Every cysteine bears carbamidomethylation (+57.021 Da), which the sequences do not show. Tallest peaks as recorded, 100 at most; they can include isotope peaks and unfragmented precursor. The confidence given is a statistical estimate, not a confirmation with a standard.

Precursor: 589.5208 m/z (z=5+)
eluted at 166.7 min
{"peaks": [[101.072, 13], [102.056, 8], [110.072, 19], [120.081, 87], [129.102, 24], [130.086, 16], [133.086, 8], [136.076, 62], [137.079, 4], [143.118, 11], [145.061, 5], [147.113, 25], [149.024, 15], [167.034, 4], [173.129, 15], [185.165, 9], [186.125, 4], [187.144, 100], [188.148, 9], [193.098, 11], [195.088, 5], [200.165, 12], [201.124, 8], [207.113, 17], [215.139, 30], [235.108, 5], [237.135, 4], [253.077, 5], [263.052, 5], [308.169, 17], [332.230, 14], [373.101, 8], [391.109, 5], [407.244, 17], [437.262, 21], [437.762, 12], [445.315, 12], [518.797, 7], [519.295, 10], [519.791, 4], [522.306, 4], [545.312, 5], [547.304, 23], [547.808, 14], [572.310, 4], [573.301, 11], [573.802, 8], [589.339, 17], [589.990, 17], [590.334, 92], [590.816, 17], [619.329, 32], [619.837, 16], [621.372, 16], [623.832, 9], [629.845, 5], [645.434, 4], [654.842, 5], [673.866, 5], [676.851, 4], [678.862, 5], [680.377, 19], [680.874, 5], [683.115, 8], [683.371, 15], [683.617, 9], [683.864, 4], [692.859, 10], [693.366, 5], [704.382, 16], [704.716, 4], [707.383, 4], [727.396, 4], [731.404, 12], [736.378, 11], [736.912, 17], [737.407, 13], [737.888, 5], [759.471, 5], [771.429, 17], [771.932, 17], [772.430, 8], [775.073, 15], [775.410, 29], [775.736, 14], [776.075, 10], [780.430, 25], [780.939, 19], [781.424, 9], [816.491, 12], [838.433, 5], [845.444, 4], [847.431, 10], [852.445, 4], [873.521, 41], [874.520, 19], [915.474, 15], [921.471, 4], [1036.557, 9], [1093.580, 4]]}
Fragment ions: 187.144 a2, 120.081 Imm-F, 136.076 Imm-Y, 873.521 y9, 619.329 y13^2, 215.139 b2, 775.410 y22^3+i, 780.430 b14^2, 147.113 y1, 129.102 y1-H2O, 547.304 y11^2, 437.262 y9^2, 780.939 b14^2+i, 874.520 y9+i, 680.377 b12^2, 110.072 Imm-H, 771.429 b14-H2O^2, 736.912 b13^2, 771.932 b14-H2O^2+i, 207.113 int. SF-CO, 407.244 int. IGHV, 621.372 b6, 704.382 y20^3, 130.086 y1-NH3, 775.073 y22^3, 173.129 int. IS-CO, 547.808 y11^2+i, 332.230 y3, 101.072 Imm-Q, 737.407 b13^2+i, 445.315 y4, 816.491 y8, 437.762 y9^2+i, 736.378 y15^2, 692.859 y14^2, 623.832 b11^2, 188.148 a2+i, 201.124 int. IS, 102.056 Imm-E, 772.430 b14-H2O^2+2i, 518.797 y10^2, 680.874 b12^2+i, 235.108 int. SF, 759.471 y7, 693.366 y14^2+i, 145.061 int. GS, 195.088 int. GH, 137.079 Imm-Y+i, 237.135 int. HV, 683.864 y14-H2O^2, 845.444 b15-NH3^2, 645.434 y6, 1093.580 y11, 186.125 int. GK, 704.716 y20^3+i, 522.306 b5
Peptide: TLIGHVPDQREIISFGSGYGGNSLLGKK 99%
PTMs: none
Calculated mass: 2942.5614 Da
Species: Homo sapiens
Residues whose order the peaks leave open: T1-L2, I3-H5, P7-D8, Q9-E11, G16-S17, S23-L24, G26-K27

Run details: This sample is of Homo sapiens origin. Sample conditions: method: Q Exactive, LC-MS/MS. enzyme=trypsin. The method of fragmentation was HCD.